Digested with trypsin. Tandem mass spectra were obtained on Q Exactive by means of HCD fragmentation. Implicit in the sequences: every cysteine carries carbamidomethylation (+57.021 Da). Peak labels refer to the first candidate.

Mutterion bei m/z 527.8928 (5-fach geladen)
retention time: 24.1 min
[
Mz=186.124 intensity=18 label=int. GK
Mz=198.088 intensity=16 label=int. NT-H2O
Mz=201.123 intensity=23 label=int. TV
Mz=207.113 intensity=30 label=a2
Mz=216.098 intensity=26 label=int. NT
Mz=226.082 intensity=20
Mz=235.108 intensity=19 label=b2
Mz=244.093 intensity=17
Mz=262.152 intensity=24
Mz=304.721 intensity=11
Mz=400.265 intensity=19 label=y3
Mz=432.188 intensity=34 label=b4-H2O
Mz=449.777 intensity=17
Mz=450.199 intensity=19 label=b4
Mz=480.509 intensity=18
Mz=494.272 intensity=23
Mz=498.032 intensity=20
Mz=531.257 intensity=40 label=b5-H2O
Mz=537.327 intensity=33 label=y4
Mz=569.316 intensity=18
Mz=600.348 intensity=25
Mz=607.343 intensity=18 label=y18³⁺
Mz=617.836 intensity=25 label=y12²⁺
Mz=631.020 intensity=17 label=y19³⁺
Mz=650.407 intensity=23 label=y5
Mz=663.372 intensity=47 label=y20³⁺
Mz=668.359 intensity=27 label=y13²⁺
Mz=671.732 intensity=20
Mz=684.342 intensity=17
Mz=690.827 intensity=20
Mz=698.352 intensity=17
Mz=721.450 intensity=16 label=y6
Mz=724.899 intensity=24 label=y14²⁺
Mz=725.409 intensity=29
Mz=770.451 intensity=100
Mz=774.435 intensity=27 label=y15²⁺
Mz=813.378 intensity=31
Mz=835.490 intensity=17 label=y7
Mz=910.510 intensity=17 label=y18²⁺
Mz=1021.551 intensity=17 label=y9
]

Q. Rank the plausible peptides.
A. AYNTVVPASGKVLTGGVDANALHRPK, probability 0.99

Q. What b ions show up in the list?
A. b2 and b4.

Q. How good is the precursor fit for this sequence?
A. Since the calculated m/z is 527.8921, the error works out to +1.3 ppm.